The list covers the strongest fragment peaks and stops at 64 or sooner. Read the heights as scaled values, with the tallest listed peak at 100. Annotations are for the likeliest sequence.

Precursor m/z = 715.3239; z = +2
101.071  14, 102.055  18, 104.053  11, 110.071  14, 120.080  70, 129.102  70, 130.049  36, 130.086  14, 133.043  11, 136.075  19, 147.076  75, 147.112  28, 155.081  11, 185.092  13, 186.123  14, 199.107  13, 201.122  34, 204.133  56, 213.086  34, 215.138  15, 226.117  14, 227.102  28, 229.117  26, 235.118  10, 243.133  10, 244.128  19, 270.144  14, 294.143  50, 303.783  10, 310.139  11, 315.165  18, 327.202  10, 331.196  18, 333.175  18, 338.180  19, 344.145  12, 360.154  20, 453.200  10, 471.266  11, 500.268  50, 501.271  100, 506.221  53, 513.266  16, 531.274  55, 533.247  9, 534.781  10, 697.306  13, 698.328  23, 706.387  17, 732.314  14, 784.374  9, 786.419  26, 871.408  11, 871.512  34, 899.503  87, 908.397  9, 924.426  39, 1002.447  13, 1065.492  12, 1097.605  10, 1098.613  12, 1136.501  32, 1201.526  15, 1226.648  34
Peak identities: Q immonium (101.071) | E immonium (102.055) | F immonium (120.080) | y1-17 (130.049) | y1 (147.076) | a2 (201.122) | b2 (229.117) | y2 (294.143) | b3 (344.145) | int(PDF) (360.154) | y4 (506.221) | b6 (698.328) | y6 (732.314) | b8 (924.426) | b10 (1136.501) | y10 (1201.526)
Sequences that fit:
1) VEDKPEPEPDFQ | confident, 99%
PTMs: none
Precursor mass error: -5.3 ppm
Share of listed intensity explained: 33%
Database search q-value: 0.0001
Precursor neutral mass: 1428.633 Da
Termini: one end was not made by the enzyme
Stretches of unproven order: V1-E2, K4-E6, P7-E8, P9-D10

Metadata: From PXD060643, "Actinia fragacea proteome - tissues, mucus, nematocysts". organism=Actinia fragacea. Conditions of this sample: extract: SDT buffer protein extract, trypsin digest. Digestion protease: trypsin. Instrument: Q Exactive HF, HCD.